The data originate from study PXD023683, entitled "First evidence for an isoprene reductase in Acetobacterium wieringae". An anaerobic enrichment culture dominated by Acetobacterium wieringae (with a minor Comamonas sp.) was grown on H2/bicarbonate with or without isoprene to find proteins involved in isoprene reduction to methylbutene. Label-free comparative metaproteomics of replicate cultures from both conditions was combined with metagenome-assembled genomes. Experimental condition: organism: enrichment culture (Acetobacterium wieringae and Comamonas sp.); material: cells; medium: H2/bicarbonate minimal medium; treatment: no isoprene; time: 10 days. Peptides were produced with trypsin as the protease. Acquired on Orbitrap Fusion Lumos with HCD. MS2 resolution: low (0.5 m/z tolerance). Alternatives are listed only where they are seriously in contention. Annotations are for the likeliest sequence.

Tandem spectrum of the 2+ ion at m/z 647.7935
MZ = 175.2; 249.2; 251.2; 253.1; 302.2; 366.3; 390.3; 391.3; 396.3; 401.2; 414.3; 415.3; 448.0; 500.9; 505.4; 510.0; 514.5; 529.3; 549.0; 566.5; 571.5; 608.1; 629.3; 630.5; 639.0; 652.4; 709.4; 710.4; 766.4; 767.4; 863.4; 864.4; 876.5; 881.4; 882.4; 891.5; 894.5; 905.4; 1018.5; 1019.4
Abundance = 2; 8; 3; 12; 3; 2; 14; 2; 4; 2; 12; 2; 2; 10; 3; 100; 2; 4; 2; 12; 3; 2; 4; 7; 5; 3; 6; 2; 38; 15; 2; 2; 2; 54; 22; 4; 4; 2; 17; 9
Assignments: y1 (175.2) | a2 (249.2) | y3-NH3 (302.2) | y4 (390.3) | y4 iso1 (391.3) | b3-H2O (396.3) | b3 (414.3) | b3 iso1 (415.3) | y10-H2O^2+ (500.9) | y5 (505.4) | y10^2+ (510.0) | b4 (529.3) | y11^2+ (566.5) | precursor-H2O^2+ (639.0) | y6 (652.4) | y7 (709.4) | y7 iso1 (710.4) | y8 (766.4) | y8 iso1 (767.4) | y9-H2O (863.4) | y9 (881.4) | y9 iso1 (882.4) | b8 (905.4) | y10 (1018.5) | y10 iso1 (1019.4)
Shortlist:
#1 YLHDGGFDASGR	99%
Theoretical neutral mass: 1293.5738 Da | Precursor error: -1.1 ppm | Bond coverage: 9 of 11 | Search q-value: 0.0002 | Measured neutral mass: 1293.572 Da | Stretches of unproven order: A9-G11